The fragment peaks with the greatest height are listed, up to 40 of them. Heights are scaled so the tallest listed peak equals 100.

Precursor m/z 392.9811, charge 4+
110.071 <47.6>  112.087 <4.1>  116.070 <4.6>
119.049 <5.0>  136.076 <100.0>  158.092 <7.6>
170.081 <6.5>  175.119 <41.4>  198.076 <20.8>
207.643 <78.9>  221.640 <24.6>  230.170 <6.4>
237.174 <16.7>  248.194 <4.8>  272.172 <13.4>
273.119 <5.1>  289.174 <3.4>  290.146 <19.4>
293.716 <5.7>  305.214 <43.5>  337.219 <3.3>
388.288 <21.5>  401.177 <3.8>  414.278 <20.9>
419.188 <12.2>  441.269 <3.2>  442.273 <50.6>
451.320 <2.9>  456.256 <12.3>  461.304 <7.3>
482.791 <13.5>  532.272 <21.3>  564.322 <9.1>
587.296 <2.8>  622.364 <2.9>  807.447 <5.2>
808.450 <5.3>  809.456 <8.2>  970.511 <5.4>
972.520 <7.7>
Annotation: 110.071 immonium H; 112.087 immonium R-NH3; 136.076 immonium Y; 158.092 y1-NH3; 175.119 y1; 221.640 b1^2; 273.119 y2-NH3; 290.146 y2; 305.214 cleaved tag; 401.177 y3-H2O; 414.278 a1; 419.188 y3; 442.273 b1; 482.791 y5^2; 532.272 y4; 564.322 y6^2
Top hit: [+304.2071]-HYK[+304.2071]IEDR
P(correct): 0.99
Modified residues: a TMTpro tag on the N-terminus and a TMTpro tag on K3 | Elemental formula: C58[13C]14H115N15[15N]4O19 | Calculated mass: 1567.8968 Da | Share of listed intensity explained: 63% | Protein: RNA transcription, translation and transport factor protein (RTRAF, Q9Y224) | Species: Homo sapiens | Observed mass: 1567.895 Da | Order not fixed by the main ion series: none

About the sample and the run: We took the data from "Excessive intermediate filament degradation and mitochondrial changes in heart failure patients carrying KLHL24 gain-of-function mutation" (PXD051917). The origin of the sample is Homo sapiens. enzyme=trypsin. Mass spectrometer: Orbitrap Exploris 480. Fragmentation method: HCD.